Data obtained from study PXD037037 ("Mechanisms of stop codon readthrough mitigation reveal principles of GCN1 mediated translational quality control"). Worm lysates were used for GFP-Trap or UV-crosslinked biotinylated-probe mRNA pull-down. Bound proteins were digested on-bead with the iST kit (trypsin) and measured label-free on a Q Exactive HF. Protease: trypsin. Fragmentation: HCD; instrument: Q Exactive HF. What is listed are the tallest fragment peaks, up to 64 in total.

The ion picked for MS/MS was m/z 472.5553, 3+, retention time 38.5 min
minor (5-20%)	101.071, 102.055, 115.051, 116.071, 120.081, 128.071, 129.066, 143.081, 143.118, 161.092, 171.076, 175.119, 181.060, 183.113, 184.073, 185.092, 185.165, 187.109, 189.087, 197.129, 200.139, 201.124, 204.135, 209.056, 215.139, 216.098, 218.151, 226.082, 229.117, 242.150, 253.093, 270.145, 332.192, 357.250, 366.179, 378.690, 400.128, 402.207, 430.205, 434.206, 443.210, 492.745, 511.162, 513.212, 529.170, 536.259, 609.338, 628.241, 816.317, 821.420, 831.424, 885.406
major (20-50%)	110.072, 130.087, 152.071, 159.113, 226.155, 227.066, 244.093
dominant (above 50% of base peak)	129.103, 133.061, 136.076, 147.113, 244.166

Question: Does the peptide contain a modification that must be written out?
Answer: Yes, record oxidation on M7.

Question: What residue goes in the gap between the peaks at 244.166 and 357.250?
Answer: Gap: 113.084 | Match: leucine or isoleucine (L/I) | Residue mass: 113.084

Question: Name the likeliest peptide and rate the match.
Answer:
* DQTSVEM[Oxidation]HDIPK (confident)

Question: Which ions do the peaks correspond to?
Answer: 244.166 is y2, 129.103 is y1-H2O, 147.113 is y1, 244.093 is b2, 110.072 is imm(H), 130.087 is y1-NH3, 227.066 is b2-NH3, 226.155 is y2-H2O, 434.206 is y7-H2O++, 102.055 is imm(E), 226.082 is b2-H2O, 357.250 is y3, 443.210 is y7++, 492.745 is y8++, 366.179 is int HDI, 821.420 is y7-CH4SO, 609.338 is y5, 378.690 is y6++, 529.170 is int EM[Oxidation]HD, 536.259 is y9++, 216.098 is a2, 101.071 is imm(Q), 513.212 is int VEM[Oxidation]H, 400.128 is int M[Oxidation]HD